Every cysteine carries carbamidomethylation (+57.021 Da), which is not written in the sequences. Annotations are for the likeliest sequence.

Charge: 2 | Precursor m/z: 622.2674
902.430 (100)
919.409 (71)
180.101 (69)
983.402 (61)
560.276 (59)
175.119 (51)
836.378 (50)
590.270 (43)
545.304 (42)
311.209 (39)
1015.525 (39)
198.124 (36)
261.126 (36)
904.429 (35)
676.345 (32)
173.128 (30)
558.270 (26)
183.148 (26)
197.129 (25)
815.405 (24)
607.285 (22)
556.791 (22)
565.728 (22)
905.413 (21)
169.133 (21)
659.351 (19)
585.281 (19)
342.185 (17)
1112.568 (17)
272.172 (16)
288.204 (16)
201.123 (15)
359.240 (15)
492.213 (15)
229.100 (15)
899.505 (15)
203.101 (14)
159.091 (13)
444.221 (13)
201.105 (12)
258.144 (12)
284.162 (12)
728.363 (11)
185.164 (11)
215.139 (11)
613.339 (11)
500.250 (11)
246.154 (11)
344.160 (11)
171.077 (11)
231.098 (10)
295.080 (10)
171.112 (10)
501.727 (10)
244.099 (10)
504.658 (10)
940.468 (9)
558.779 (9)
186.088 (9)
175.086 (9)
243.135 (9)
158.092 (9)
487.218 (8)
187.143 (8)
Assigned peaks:
y1-NH3	158.092
y1	175.119
b2-CH4SO	197.129
b2	261.126
y2	288.204
y3	359.240
y8^2	492.213
y5	545.304
y9^2	565.728
precursor-CH4SO^2	590.270
y6	676.345
y7	836.378
y8-CH4SO	919.409
y8	983.402
Putative peptide: LM(ox)M(ox)CMGEAIR
Conf.: 0.99
Monoisotopic mass: 1242.5229 Da; Bond coverage: 8 of 9; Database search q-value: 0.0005; Precursor neutral mass: 1242.520 Da; Order not fixed by the main ion series: G6-E7

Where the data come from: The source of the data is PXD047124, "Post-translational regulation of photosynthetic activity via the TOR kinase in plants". The origin of the sample is Nicotiana benthamiana. The study asks how TOR kinase regulates the chloroplast ppGpp synthase RSH3. Proteomic runs in Nicotiana benthamiana leaves test proximity labelling of proteins by TurboID-LST8 against a TurboID-YFP control (with or without co-expressed RSH3-GFP, 30 min or 2 h biotin). They also map phosphosites on immunoprecipitated RSH3 N-terminal region-GFP after TOR inhibition with AZD-8055 or a mock control. Conditions of this sample: material: leaf; treatment: biotin labelling; time: 30 min; extract: streptavidin enrichment of biotinylated proteins. The digesting enzyme was trypsin. Data were collected with HCD fragmentation on Q Exactive.